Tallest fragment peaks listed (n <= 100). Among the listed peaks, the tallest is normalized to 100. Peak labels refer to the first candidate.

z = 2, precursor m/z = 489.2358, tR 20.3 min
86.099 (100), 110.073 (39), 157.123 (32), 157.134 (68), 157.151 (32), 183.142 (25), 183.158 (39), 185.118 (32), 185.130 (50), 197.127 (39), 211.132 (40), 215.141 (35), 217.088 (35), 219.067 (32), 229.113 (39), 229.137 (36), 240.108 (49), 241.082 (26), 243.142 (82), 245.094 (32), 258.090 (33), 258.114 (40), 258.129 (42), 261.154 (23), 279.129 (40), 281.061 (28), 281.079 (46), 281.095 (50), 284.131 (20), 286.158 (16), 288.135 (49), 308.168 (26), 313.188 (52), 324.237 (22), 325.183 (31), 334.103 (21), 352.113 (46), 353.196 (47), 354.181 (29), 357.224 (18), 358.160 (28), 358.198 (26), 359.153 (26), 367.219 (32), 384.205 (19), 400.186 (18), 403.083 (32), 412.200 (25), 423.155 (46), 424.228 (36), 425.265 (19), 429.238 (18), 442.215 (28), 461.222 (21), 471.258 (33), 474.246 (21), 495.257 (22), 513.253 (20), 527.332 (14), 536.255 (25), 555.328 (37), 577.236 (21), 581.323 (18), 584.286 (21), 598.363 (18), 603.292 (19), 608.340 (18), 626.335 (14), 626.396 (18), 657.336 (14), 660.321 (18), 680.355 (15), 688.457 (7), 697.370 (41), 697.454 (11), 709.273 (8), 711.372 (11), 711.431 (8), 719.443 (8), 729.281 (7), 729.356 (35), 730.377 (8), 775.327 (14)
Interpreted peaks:
86.099  Imm-L/I
157.134  a2
185.130  b2
281.079  y2
313.188  int QLA
334.103  y3-H2O
352.113  y3
359.153  y4-CH4SO
423.155  y4
424.228  b4-H2O
442.215  b4
536.255  y5
555.328  b5
598.363  a6
608.340  b6-H2O
626.335  b6
680.355  b7-NH3
697.370  b7
775.327  y7-H2O
Putative peptide: AIEQLAAM(ox)D
Confidence in the match: 99%
Could also be: -
Formula: C40H68N10O16S
Calculated monoisotopic mass: 976.4535 Da
Precursor error: +3.6 ppm
Intensity explained: 29%
Bonds covered: 5 of 8
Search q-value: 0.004
Measured neutral mass: 976.457 Da
Order not shown by the fragments: A1-I2, E3-Q4, M8-D9

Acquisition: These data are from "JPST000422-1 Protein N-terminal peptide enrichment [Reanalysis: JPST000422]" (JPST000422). Sample conditions: run type: fraction series; organism: Homo sapiens; strain: HEK293T; material: cells; extract: TrypN digest, SCX salt gradient fractionation; fraction: SCX fraction 5. The proteins had been digested by trypsin. Mass spectrometer used: Orbitrap Fusion Lumos.